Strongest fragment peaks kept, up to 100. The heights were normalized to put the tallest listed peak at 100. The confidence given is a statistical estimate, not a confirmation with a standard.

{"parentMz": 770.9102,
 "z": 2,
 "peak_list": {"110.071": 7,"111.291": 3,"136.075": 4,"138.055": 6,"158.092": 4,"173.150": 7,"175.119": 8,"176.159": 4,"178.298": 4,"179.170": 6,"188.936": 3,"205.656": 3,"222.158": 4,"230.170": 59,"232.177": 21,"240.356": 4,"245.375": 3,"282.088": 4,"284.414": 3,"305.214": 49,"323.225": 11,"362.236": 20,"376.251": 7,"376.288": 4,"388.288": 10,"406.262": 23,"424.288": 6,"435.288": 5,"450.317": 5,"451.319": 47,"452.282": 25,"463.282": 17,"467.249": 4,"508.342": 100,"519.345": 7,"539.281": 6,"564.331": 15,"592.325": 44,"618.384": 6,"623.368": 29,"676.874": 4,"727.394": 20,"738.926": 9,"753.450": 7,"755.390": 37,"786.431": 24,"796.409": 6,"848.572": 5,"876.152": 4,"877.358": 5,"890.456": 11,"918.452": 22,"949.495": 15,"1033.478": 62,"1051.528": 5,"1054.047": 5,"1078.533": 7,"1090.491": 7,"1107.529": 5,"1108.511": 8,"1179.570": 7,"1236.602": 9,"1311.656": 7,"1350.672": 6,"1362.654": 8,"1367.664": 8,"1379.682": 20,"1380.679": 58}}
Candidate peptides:
1. (tmtpro)-GTEYYDGK(tmtpro) (firm)
Source protein: Activating signal cointegrator 1 complex subunit 3 (Ascc3, E9PZJ8)
Location: 1665-1672
Measured neutral mass: 1539.806 Da
Residues whose order the peaks leave open: none
Assigned peaks:
* 136.075 = immonium Y
* 305.214 = intact tag
* 362.236 = b(1)
* 435.288 = a(2)
* 451.319 = y(1)
* 463.282 = b(2)
* 508.342 = y(2)
* 564.331 = a(3)
* 592.325 = b(3)
* 623.368 = y(3)
* 727.394 = a(4)
* 755.390 = b(4)
* 786.431 = y(4)
* 890.456 = a(5)
* 918.452 = b(5)
* 949.495 = y(5)
* 1033.478 = b(6)
* 1078.533 = y(6)
* 1090.491 = b(7)

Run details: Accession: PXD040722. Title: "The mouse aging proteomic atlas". Species of origin: Mus musculus. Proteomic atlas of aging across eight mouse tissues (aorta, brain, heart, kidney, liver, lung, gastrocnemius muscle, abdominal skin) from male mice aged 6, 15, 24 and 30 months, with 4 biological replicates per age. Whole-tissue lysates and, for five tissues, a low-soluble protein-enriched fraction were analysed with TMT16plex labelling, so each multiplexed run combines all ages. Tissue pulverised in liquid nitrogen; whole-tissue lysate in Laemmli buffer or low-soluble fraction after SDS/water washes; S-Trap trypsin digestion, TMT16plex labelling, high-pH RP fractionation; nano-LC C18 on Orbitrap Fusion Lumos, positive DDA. The sample: strain: C57BL/6J; genotype: wild type; mixed in run: ages 6, 15, 24 and 30 months. The sample was digested using trypsin. The measurements were made on Orbitrap Fusion Lumos.